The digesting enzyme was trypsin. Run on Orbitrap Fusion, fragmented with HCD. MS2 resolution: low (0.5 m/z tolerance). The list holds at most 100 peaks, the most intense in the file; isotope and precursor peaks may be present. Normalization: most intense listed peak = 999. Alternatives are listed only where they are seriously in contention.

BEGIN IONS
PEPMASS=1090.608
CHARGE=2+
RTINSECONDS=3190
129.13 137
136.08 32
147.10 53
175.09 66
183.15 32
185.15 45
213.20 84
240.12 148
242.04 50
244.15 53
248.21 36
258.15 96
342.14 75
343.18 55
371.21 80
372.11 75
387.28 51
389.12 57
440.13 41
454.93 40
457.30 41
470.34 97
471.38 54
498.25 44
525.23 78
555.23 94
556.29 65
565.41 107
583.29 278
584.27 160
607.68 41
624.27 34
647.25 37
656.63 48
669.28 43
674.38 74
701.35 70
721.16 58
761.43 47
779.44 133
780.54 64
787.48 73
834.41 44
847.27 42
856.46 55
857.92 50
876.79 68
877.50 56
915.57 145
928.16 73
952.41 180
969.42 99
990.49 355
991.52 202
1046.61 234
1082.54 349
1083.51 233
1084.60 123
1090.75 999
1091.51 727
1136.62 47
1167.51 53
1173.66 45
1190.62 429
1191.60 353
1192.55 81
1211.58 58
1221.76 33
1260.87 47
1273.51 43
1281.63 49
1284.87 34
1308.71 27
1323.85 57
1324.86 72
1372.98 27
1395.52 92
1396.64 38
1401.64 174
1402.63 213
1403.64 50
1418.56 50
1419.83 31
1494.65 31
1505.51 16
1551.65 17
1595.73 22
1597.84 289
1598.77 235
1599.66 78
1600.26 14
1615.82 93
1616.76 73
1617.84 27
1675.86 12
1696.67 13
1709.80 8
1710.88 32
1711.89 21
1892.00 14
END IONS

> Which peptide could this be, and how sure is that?
#1 LVEKLPVPQNEVITDASVTK (prob. 99%)

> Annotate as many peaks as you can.
129.13 is y1-H2O+, 147.10 is y1+, 185.15 is a2+, 213.20 is b2+, 248.21 is y2+, 342.14 is b3+, 470.34 is b4+, 565.41 is b5-H2O+, 583.29 is b5+, 624.27 is b11++, 701.35 is y13++, 761.43 is b7-H2O+, 779.44 is b7+, 780.54 is b7+ M+1, 834.41 is y8+, 856.46 is y16++, 1082.54 is prec-NH3++, 1401.64 is y13+, 1597.84 is y15+, 1598.77 is y15+ M+1, 1675.86 is b15+, 1710.88 is y16+, 1711.89 is y16+ M+1

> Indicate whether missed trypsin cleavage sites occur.
Yes, 1: after K4.

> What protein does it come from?
Echinoderm microtubule-associated protein-like 4 (Eml4, Q3UMY5), residues 875 to 894.

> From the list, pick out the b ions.
b2, b3, b4, b5, b7, b11 and b15.

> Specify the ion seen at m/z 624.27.
Assignment for m/z 624.27: b11++, i.e. the first 11 residues (LVEKLPVPQNE), charge 2+.